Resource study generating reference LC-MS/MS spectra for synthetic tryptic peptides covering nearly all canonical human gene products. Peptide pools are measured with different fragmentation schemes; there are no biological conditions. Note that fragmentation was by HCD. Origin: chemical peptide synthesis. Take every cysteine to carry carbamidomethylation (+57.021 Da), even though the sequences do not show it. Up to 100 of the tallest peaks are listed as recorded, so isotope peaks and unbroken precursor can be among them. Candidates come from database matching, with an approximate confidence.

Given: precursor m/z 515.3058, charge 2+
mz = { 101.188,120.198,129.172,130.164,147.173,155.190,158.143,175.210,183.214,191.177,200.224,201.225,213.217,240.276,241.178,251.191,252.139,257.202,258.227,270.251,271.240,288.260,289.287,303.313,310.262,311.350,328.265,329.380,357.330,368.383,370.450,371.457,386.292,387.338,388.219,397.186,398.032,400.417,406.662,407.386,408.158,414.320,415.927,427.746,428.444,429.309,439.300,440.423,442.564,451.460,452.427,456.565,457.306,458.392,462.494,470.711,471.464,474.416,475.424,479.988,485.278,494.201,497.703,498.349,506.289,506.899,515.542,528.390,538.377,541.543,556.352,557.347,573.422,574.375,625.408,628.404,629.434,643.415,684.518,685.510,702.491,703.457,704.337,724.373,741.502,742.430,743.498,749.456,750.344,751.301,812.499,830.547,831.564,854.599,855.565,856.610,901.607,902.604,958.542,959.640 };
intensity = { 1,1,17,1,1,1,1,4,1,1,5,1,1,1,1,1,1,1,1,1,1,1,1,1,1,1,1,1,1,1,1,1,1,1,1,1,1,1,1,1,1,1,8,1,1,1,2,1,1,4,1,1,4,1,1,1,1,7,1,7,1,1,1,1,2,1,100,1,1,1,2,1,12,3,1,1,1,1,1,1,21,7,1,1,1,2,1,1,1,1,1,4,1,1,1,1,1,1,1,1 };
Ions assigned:
m/z 556.352: y5-NH3
m/z 812.499: y7-H2O
Best match: AGAKEVSVIR [0.60]
Observed mass: 1028.597 Da